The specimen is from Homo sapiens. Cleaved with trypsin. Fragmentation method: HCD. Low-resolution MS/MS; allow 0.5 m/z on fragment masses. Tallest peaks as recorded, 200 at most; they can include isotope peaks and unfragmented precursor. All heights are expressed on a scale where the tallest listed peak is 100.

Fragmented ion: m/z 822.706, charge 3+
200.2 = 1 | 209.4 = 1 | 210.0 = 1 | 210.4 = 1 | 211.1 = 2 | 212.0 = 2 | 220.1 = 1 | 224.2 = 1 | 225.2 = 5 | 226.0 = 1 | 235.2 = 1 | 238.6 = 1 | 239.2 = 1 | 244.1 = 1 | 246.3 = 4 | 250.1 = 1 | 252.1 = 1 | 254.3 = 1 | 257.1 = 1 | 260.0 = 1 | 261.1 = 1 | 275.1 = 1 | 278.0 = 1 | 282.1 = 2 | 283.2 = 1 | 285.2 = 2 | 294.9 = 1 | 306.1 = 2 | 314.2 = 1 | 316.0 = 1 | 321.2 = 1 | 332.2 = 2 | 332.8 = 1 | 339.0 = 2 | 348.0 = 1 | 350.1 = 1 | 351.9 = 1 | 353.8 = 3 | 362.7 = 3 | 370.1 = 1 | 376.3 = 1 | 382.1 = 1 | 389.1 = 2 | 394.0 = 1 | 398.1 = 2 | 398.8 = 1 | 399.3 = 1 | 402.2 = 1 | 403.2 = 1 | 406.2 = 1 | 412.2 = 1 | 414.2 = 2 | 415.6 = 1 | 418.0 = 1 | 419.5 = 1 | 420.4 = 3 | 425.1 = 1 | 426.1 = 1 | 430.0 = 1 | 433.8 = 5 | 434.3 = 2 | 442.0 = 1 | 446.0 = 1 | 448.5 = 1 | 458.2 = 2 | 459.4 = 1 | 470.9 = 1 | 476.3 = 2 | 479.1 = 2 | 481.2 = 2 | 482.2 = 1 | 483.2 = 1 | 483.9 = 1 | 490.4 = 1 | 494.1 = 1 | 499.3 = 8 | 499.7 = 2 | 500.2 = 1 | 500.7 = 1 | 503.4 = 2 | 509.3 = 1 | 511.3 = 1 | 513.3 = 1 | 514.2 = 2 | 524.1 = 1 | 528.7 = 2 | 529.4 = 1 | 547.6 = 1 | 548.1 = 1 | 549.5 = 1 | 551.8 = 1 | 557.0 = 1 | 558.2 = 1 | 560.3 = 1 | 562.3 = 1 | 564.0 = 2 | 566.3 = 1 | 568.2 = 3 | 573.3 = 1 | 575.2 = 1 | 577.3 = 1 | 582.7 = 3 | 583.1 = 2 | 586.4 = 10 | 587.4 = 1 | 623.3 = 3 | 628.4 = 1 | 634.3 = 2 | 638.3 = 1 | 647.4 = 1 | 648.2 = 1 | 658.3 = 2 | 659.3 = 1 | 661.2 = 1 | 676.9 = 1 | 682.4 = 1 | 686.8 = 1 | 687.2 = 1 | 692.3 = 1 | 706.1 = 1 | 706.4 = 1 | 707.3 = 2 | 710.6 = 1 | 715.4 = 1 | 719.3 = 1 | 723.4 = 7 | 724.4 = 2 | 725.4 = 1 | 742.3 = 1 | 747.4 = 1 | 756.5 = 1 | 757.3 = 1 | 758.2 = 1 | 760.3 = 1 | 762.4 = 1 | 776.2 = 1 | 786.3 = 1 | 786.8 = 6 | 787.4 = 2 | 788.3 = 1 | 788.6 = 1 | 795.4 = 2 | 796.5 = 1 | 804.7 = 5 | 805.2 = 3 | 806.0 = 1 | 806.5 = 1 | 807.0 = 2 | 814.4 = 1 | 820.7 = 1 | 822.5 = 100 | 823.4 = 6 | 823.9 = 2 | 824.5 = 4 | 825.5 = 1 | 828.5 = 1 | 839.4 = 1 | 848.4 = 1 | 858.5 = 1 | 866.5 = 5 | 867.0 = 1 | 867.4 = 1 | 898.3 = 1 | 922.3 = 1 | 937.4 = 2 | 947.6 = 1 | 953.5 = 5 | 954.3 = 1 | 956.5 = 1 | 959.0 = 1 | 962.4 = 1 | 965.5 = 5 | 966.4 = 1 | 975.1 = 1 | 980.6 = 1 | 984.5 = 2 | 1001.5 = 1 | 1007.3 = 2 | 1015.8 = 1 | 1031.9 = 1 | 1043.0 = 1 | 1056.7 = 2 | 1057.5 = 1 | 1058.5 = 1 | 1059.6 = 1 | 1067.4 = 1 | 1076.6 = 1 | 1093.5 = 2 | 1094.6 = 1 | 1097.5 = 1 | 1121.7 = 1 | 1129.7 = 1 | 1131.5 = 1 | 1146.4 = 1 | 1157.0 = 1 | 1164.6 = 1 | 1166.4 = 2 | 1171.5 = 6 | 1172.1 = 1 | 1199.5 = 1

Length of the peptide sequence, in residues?
The peptide is 23 residues long.

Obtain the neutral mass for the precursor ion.
The calculation (m/z − 1.00728) × 3 returns 2465.096 Da.

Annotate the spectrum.
402.2 = y3, 499.3 = y4, 586.4 = y5, 723.4 = y6, 953.5 = y8, 1171.5 = y10, 1121.7 = y21^2+, 225.2 = b2, 282.1 = b3, 476.3 = b5, 623.3 = b6, 795.4 = b8, 866.5 = b9, 433.8 = b9^2+, 965.5 = b10, 1093.5 = b11, 1164.6 = b12, 984.5 = b19^2+, 806.5 = y7-18, 321.2 = b4-18, 458.2 = b5-18, 848.4 = b9-18, 947.6 = b10-18, 587.4 = y5 M+1, 796.5 = b8 M+1, 954.3 = y8 M+1, 966.4 = b10 M+1, 1094.6 = b11 M+1

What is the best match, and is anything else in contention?
  HSGGHFTAAVQAMDCETHSPQVR | almost certain

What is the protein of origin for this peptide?
Dual specificity tyrosine-phosphorylation-regulated kinase 1A (DYRK1A, Q13627), residues 537 to 559.

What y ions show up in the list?
y3, y4, y5, y6, y8, y10 and y21.